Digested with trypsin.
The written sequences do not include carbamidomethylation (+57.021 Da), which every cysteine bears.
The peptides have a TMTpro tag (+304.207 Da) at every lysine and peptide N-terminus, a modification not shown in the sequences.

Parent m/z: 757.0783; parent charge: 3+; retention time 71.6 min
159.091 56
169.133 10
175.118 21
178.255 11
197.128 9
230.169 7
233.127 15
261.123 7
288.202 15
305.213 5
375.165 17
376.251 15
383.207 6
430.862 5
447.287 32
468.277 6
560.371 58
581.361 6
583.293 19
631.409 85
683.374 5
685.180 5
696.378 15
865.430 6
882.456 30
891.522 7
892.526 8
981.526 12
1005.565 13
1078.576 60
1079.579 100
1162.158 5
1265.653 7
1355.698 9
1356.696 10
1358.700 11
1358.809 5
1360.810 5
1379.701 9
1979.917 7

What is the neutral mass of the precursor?
Computed: 2268.213 Da. Method: (m/z − 1.00728) × 3.

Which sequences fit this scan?
AALAPYNWPVWLGVHDR
Certainty: 99%

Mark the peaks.
159.091 → W immonium
169.133 → int. PV-CO
175.118 → y1
197.128 → int. PV
233.127 → int. PY-CO
261.123 → int. PY
305.213 → whole tag
375.165 → int. PYN
376.251 → b1
383.207 → int. WPV
447.287 → b2
560.371 → b3
583.293 → y5
631.409 → b4
696.378 → y6
865.430 → y7-NH3
882.456 → y7
891.522 → b6
892.526 → b6 13C
981.526 → y8
1005.565 → b7
1078.576 → y9